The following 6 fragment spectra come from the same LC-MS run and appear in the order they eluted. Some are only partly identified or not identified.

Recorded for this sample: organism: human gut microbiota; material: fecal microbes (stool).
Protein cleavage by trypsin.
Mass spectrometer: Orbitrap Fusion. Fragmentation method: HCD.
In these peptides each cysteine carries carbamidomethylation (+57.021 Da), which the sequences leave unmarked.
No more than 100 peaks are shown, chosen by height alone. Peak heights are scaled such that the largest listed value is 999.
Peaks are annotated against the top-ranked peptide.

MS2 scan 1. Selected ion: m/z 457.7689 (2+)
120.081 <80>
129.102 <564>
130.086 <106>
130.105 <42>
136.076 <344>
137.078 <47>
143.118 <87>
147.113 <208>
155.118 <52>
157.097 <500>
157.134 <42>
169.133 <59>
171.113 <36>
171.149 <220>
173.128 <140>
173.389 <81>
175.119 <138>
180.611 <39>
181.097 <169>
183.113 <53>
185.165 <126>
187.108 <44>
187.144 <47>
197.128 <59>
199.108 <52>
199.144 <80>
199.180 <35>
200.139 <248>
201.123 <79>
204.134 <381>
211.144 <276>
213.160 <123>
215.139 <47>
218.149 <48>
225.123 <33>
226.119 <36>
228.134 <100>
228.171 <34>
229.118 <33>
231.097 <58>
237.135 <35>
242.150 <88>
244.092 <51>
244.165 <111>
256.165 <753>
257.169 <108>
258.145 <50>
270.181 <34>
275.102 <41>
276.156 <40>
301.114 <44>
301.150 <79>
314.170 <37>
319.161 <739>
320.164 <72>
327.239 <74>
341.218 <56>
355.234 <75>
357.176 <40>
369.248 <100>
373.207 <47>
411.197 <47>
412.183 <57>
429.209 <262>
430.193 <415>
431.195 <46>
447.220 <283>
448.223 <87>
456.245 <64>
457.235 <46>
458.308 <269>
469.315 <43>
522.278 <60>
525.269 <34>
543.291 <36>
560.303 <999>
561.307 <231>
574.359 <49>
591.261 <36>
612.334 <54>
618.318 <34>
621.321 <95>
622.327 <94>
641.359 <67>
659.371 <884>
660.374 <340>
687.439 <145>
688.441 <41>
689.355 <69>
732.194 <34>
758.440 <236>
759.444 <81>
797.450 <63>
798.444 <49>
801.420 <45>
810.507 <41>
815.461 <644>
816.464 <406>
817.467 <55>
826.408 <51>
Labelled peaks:
m/z 147.113: y1
m/z 204.134: y2
m/z 319.161: y3
m/z 447.220: y4
m/z 560.303: y5
m/z 659.371: y6
m/z 758.440: y7
m/z 815.461: y8
m/z 157.097: b2
m/z 256.165: b3
m/z 355.234: b4
m/z 130.086: y1-NH3
m/z 187.108: y2-NH3
m/z 301.150: y3-H2O
m/z 429.209: y4-H2O
m/z 430.193: y4-NH3
m/z 129.102: a2
m/z 228.171: a3
m/z 327.239: a4
m/z 171.149: internal-VV-CO
m/z 185.165: internal-VI-CO
m/z 199.144: internal-VV
m/z 213.160: internal-VI
m/z 242.150: internal-IQ
m/z 244.092: internal-QN[+0.9840]
m/z 301.114: internal-QN[+0.9840]G
m/z 341.218: internal-VIQ
m/z 357.176: internal-IQN[+0.9840]
m/z 369.248: internal-GVVI
m/z 456.245: internal-VIQN[+0.9840]
m/z 130.105: a2 isotope
m/z 257.169: b3 isotope
m/z 320.164: y3 isotope
m/z 431.195: y4-NH3 isotope
m/z 448.223: y4 isotope
m/z 561.307: y5 isotope
m/z 660.374: y6 isotope
m/z 759.444: y7 isotope
m/z 816.464: y8 isotope
m/z 817.467: y8 2nd isotope
Proposed peptides:
- VGVVIQN[+0.9840]GK 99%
PTMs: deamidation on N7
Precursor error: -0.0 ppm

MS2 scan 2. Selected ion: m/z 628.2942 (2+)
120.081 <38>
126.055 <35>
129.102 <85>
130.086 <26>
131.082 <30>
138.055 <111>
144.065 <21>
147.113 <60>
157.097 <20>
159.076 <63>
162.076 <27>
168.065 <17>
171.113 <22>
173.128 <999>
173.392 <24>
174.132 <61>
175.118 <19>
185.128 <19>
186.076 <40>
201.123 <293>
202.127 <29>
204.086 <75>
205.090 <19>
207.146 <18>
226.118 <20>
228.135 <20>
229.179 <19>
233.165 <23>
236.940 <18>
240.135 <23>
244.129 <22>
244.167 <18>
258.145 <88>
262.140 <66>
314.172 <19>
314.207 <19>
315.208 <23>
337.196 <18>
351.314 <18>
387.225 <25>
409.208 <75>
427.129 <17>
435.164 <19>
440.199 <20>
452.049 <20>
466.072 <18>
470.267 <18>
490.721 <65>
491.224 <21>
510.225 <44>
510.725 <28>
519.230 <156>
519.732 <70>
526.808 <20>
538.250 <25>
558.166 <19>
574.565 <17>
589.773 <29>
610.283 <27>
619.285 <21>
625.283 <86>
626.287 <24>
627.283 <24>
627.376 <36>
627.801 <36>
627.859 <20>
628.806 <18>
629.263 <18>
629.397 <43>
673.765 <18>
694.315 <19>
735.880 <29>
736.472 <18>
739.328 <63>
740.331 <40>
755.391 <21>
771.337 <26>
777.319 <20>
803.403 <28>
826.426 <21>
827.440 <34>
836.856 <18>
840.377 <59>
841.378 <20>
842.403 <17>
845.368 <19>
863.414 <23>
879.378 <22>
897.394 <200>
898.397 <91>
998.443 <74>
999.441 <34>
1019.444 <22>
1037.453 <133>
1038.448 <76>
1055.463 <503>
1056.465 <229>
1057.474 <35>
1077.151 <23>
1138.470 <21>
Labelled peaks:
m/z 147.113: y1
m/z 262.140: y2
m/z 409.208: y3
m/z 538.250: y4
m/z 625.283: y5
m/z 739.328: y6
m/z 840.377: y7
m/z 897.394: y8
m/z 998.443: y9
m/z 1055.463: y10
m/z 201.123: b2
m/z 258.145: b3
m/z 129.102: y1-H2O
m/z 130.086: y1-NH3
m/z 244.129: y2-H2O
m/z 879.378: y8-H2O
m/z 440.199: y8-H2O 2+
m/z 490.721: y9-H2O 2+
m/z 1037.453: y10-H2O
m/z 519.230: y10-H2O 2+
m/z 240.135: b3-H2O
m/z 173.128: a2
m/z 619.285: p-H2O 2+
m/z 131.082: internal-GT-CO
m/z 159.076: internal-GT
m/z 171.113: internal-LG
m/z 120.081: Imm-F
m/z 174.132: a2 isotope
m/z 202.127: b2 isotope
m/z 491.224: y9-H2O 2+ isotope
m/z 519.732: y10-H2O 2+ isotope
m/z 626.287: y5 isotope
m/z 740.331: y6 isotope
m/z 841.378: y7 isotope
m/z 898.397: y8 isotope
m/z 999.441: y9 isotope
m/z 1038.448: y10-H2O isotope
m/z 1056.465: y10 isotope
m/z 1057.474: y10 2nd isotope
Proposed peptides:
- SLGTGTNSEFDK 99%
PTMs: none
Precursor error: +0.8 ppm

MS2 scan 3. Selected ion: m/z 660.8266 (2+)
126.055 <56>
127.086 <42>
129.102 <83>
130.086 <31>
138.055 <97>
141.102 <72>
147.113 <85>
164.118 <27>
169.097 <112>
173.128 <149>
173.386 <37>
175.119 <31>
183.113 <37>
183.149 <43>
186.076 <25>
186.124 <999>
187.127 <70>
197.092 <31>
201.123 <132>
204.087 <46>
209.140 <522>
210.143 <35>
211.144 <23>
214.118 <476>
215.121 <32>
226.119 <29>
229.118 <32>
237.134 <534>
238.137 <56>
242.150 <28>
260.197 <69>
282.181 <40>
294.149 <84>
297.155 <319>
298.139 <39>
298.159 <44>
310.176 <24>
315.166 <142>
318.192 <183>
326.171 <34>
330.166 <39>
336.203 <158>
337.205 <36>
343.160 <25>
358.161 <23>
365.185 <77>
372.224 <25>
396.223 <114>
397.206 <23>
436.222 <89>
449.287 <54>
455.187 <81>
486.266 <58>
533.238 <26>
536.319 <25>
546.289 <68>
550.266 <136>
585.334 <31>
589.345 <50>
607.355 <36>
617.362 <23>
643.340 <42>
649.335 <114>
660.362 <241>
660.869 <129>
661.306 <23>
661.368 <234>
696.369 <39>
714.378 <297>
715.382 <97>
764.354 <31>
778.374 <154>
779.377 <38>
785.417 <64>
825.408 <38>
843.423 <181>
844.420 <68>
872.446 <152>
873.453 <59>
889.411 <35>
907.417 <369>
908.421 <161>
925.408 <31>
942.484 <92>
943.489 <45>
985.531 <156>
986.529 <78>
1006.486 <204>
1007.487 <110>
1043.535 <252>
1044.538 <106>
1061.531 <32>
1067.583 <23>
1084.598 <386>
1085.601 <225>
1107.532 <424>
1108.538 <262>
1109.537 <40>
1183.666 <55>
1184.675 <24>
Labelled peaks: none made
Proposed peptides: no peptide assigned

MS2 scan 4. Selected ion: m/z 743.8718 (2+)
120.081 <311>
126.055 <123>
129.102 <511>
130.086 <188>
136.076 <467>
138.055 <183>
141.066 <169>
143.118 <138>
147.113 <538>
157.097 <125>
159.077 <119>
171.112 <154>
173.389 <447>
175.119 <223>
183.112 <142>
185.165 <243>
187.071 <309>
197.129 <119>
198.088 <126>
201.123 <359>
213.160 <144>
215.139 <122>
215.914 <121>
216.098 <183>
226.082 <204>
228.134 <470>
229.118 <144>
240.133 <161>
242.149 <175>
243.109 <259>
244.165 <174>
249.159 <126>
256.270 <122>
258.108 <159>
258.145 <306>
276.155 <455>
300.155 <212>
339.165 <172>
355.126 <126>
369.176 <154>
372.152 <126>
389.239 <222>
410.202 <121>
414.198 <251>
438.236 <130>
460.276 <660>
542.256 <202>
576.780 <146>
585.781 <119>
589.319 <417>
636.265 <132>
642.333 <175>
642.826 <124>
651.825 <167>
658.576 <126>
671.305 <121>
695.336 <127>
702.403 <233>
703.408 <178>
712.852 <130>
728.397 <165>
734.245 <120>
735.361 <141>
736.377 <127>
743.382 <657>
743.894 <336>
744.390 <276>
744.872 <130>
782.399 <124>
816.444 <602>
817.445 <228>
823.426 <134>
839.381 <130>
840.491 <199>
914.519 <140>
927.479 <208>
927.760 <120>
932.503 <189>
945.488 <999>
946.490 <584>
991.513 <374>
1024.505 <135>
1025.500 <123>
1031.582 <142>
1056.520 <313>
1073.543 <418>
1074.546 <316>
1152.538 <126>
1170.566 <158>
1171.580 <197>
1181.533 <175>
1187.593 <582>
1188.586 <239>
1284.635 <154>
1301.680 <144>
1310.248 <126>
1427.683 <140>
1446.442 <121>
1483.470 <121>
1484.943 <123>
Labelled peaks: none made
Proposed peptides: no peptide assigned

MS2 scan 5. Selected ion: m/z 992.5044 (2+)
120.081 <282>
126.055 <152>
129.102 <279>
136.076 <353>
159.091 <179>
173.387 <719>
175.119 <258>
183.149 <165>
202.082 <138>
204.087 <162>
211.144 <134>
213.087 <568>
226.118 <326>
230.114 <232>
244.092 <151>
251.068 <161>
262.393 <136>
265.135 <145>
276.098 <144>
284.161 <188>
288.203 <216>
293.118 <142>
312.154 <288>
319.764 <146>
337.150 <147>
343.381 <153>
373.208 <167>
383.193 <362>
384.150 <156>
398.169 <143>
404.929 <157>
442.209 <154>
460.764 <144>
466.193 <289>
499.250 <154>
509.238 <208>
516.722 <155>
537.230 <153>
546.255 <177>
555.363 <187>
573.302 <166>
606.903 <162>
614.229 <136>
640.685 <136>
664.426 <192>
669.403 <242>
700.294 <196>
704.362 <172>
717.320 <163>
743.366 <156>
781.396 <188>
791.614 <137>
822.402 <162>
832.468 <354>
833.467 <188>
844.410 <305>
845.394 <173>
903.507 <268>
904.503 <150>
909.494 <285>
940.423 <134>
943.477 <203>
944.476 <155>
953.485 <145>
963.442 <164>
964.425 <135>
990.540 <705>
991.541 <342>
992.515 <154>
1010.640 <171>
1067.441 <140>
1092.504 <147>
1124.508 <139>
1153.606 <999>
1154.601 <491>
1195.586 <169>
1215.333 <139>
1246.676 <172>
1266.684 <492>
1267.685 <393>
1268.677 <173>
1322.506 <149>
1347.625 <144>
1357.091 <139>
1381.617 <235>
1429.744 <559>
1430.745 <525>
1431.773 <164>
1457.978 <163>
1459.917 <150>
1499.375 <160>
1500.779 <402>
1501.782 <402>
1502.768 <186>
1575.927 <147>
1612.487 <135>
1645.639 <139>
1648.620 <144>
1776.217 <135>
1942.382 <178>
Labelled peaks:
m/z 175.119: y1
m/z 288.203: y2
m/z 555.363: y5
m/z 669.403: y6
m/z 832.468: y7
m/z 903.507: y8
m/z 990.540: y9
m/z 1153.606: y10
m/z 1266.684: y11
m/z 1429.744: y12
m/z 1500.779: y13
m/z 384.150: b4
m/z 717.320: b7
m/z 466.193: b5-NH3
m/z 537.230: b6-NH3
m/z 700.294: b7-NH3
m/z 312.154: internal-PDV
m/z 383.193: internal-PDVA
m/z 546.255: internal-PDVAY
m/z 136.076: Imm-Y
m/z 833.467: y7 isotope
m/z 904.503: y8 isotope
m/z 991.541: y9 isotope
m/z 1154.601: y10 isotope
m/z 1267.685: y11 isotope
m/z 1430.745: y12 isotope
m/z 1501.782: y13 isotope
Proposed peptides:
- GNPDVAYLYSAYNPAVLR picked at isotope +1 99%
PTMs: none

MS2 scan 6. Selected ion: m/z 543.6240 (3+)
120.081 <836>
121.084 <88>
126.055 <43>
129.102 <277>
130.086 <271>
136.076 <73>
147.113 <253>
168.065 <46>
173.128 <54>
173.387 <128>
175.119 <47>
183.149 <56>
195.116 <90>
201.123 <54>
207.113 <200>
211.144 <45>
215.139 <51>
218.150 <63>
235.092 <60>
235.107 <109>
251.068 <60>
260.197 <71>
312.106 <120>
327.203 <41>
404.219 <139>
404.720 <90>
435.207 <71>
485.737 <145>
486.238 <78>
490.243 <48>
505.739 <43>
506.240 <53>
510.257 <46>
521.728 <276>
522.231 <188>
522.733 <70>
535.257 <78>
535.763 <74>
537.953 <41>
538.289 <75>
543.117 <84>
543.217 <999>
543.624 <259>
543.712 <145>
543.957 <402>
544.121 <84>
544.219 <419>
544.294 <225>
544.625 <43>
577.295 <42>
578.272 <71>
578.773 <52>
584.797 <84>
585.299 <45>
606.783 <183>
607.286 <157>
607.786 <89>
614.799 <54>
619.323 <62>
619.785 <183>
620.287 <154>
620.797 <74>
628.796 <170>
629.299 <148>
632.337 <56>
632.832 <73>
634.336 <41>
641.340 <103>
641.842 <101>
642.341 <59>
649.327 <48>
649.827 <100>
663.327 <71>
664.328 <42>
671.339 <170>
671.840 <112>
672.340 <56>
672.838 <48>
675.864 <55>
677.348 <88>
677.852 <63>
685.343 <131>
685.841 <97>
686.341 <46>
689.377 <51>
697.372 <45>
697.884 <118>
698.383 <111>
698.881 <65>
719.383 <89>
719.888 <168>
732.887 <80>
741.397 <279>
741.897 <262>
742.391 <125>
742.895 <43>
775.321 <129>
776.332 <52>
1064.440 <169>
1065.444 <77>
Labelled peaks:
m/z 147.113: y1
m/z 260.197: y2
m/z 584.797: y10 2+
m/z 641.340: y11 2+
m/z 697.884: y12 2+
m/z 741.397: y13 2+
m/z 235.107: b2
m/z 129.102: y1-H2O
m/z 130.086: y1-NH3
m/z 632.337: y11-H2O 2+
m/z 632.832: y11-NH3 2+
m/z 732.887: y13-NH3 2+
m/z 207.113: a2
m/z 537.953: p-NH3 3+
m/z 543.624: p 3+
m/z 120.081: Imm-F
m/z 121.084: Imm-F isotope
m/z 538.289: p-NH3 3+ isotope
m/z 543.957: p 3+ isotope
m/z 544.294: p 3+ 2nd isotope
m/z 544.625: p 3+ 3rd isotope
m/z 585.299: y10 2+ isotope
m/z 641.842: y11 2+ isotope
m/z 642.341: y11 2+ 2nd isotope
m/z 698.383: y12 2+ isotope
m/z 698.881: y12 2+ 2nd isotope
m/z 741.897: y13 2+ isotope
Proposed peptides:
- FSILTVNNDITLLK and a calcium ion in place of two protons (+37.947 Da), position not fixed by the fragments 40%